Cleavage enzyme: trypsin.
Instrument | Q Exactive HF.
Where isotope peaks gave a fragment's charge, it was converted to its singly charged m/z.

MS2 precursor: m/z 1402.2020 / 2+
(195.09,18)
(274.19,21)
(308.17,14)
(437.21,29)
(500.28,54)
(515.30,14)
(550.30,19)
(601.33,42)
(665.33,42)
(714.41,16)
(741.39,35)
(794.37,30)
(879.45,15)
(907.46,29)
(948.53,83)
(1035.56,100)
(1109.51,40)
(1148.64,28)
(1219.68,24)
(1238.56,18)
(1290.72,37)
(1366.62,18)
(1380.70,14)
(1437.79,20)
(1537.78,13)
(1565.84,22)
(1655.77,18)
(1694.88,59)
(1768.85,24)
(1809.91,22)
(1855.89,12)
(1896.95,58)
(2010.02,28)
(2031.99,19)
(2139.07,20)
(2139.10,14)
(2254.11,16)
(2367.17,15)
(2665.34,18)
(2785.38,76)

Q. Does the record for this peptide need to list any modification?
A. None.

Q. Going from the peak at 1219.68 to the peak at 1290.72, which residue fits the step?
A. It works out to 71.04, which fits alanine (A) (residue mass 71.04).

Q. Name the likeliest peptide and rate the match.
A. HGIELDELSDEQFAAISPHLTPEVR, confident, 99%

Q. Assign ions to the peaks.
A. y(9) (1035.56) | y(8) (948.53) | y(15) (1694.88) | y(17) (1896.95) | y(4) (500.28) | b(6) (665.33) | y(5) (601.33) | b(10) (1109.51) | y(12) (1290.72) | b(7) (794.37) | b(8) (907.46) | b(4) (437.21) | y(18) (2010.02) | y(10) (1148.64) | b(16) (1768.85) | y(11) (1219.68) | y(16) (1809.91) | y(14) (1565.84) | y(2) (274.19) | y(19) (2139.07) | y(13) (1437.79) | b(5) (550.30) | b(15) (1655.77) | b(11) (1238.56) | b(2) (195.09) | b(12) (1366.62) | y(6) (714.41) | y(20) (2254.11) | y(21) (2367.17) | b(3) (308.17) | b(17) (1855.89)

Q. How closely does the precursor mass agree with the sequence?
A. The m/z should be 1402.1985 in theory, so the error is +2.5 ppm.

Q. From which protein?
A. Argininosuccinate lyase (argH, A0ABY3ZA43), residues 406 to 430.

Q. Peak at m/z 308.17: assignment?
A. The peak at m/z 308.17 is b(3): the first 3 residues (HGI), charge 1+.